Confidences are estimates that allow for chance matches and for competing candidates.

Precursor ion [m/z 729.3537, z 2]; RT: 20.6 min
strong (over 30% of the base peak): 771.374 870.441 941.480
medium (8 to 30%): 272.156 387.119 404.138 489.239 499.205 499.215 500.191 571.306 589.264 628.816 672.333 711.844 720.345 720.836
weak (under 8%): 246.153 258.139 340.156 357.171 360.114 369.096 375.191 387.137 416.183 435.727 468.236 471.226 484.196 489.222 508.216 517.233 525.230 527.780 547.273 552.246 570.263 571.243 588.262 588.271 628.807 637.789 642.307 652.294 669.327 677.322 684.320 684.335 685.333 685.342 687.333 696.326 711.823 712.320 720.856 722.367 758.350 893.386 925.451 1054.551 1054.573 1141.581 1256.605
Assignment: NSDSLAVSHTAEAR (prob. 0.99)
PTMs: none | Molecular formula: C58H96N20O24 | Mass error: +1.5 ppm | Backbone bonds with an ion: 12 of 13 | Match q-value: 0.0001 | Protein: histidine kinase (NEF87_004821, A0ABY6HYC7) | Protein positions: 669-682 | Protein's organism: Candidatus Lokiarchaeum | Precursor neutral mass: 1456.693 Da
Assignments:
246.153  y2
375.191  y3
387.119  b4-NH3
404.138  b4
435.727  y8(2+)
499.215  b5-H2O
500.191  b5-NH3
517.233  b5
527.780  y10(2+)
547.273  y5
570.263  b6-H2O
571.243  b6-NH3
571.306  y11(2+)
588.262  b6
628.816  y12(2+)
642.307  b13(2+)
669.327  b7-H2O
672.333  y13(2+)
684.335  y6
687.333  b7
720.345  precursor-H2O(2+)
720.836  precursor-NH3(2+)
771.374  y7
870.441  y8
941.480  y9
1054.573  y10
1141.581  y11
1256.605  y12

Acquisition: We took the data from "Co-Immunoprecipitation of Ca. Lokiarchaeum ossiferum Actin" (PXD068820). The sample is from Candidatus Lokiarchaeum ossiferum. The sample: material: formaldehyde-crosslinked cell lysate; treatment: anti-Lokiactin antibody pull-down; extract: immunoprecipitation, on-bead digest. Digest: trypsin. Measured on timsTOF HT.